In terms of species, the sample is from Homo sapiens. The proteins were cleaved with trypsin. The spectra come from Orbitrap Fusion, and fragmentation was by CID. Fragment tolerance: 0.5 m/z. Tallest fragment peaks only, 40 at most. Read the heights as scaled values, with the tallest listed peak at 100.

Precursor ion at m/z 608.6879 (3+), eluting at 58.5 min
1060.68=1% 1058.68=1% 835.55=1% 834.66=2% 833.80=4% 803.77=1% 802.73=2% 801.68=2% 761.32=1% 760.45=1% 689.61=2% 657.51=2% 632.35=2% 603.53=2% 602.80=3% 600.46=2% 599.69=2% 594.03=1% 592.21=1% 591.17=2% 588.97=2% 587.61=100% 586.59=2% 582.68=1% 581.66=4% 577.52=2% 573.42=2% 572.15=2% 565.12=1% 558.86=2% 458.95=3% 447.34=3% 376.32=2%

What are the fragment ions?
y1 +K[TMT6plex] at 376.32; y2 +A at 447.34; b1 +[TMT6plex]-K[TMT6plex] at 587.61; b4²⁺ +VTE at 458.95; p-H2O³⁺ at 602.80

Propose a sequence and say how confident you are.
[TMT6plex]-K[TMT6plex]VTEM[Oxidation]EGQAK[TMT6plex]
Chance of being right: 0.99
Other contenders: nothing close

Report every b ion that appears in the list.
b1 and b4.